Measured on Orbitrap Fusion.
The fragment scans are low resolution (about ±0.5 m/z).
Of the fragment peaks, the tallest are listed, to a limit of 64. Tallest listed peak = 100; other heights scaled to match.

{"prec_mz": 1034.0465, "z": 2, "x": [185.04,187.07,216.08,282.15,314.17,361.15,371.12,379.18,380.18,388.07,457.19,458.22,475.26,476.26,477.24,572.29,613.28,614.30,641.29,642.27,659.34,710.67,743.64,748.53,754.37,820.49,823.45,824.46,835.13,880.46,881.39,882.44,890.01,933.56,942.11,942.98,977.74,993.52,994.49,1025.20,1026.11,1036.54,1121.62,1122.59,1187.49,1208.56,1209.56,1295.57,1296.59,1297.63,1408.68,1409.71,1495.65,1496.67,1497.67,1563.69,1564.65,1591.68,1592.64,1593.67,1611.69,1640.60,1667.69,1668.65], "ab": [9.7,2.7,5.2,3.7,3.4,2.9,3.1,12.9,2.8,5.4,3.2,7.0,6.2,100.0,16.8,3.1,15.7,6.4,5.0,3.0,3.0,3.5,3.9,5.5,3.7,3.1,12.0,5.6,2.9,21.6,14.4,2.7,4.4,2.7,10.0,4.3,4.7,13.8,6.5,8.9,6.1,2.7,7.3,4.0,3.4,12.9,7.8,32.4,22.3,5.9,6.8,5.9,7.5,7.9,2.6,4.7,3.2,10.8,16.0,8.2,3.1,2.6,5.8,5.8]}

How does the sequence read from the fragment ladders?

Converting the precursor at m/z 1034.0465 (2+) to neutral mass gives 2066.078 Da.

y series from the C-terminal end, starting value H2O + H+ (19.018):
y ion 282.15: +263.13 = a gap, not read here
y ion 379.18: +97.03 = P
y ion 476.26: +97.08 = P
y ion 613.28: +137.02 = H
y ion 823.45: +210.17 = tentatively L/I + P, order unknown
y ion 880.46: +57.01 = G
y ion 993.52: +113.06 = L/I
y ion 1121.62: +128.10 = K/Q
y ion 1208.56: +86.94 = S
y ion 1295.57: +87.01 = S
y ion 1408.68: +113.11 = L/I
y ion 1495.65: +86.97 = S
y ion 1667.69: +172.04 = tentatively A + T, or D + G, order unknown
Remaining mass between the last y ion and MH+: 399.40 = a gap, not read here

The b ions, taken from the N-terminus, build up from a proton (1.007):
b ion 457.19: +456.18 = a gap, not read here
b ion 572.29: +115.10 = D
b ion 659.34: +87.05 = S
b ion 1187.49: +528.15 = a gap, not read here
b ion 1591.68: +404.19 = a gap, not read here

Between the cleavages of b 457.19 and y 1667.69, by the precursor mass: 56.79 = G

From these steps alone: <399.40>GDSLSS(K/Q)LG<210.17>HPP<263.13>. Leu and Ile weigh the same, so both are written L.

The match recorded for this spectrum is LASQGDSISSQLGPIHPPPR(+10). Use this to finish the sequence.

LASQ weighs 399.212, for the gap of 399.40.
PI weighs 210.137, for the gap of 210.17.
PR(+10) weighs 263.162, for the gap of 263.13.
Calculated mass 2066.078 Da; observed 2066.078 Da.

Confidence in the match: secure
Fragment assignments:
| m/z | ion |
|---|---|
| 476.26 | y4 |
| 1295.57 | y12 |
| 1296.59 | y12 M+1 |
| 880.46 | y8 |
| 477.24 | y4 M+1 |
| 613.28 | y5 |
| 881.39 | y8 M+1 |
| 993.52 | y9 |
| 379.18 | y3 |
| 1208.56 | y11 |
| 823.45 | y7 |
| 1591.68 | b16 |
| 942.11 | y18^2 or b19^2 |
| 185.04 | y1 or b2 |
| 1025.20 | prec-H2O^2 |
| 1496.67 | y14 M+1 |
| 1209.56 | y11 M+1 |
| 1495.65 | y14 |
| 1121.62 | y10 |
| 458.22 | y4-H2O |
| 1408.68 | y13 |
| 994.49 | y9 M+1 |
| 614.30 | y5 M+1 |
| 1409.71 | y13 M+1 |
| 1667.69 | y16 |
| 1668.65 | y16 M+1 |
| 824.46 | y7 M+1 |
| 748.53 | y14^2 |
| 641.29 | b7-H2O |
| 1563.69 | a16 |
| 1122.59 | y10 M+1 |
| 754.37 | b8-H2O |
| 282.15 | y2 |
| 1187.49 | b12 |
| 457.19 | b5 |
| 572.29 | b6 |
| 659.34 | b7 |
| 361.15 | y3-H2O |
| 380.18 | y3 M+1 |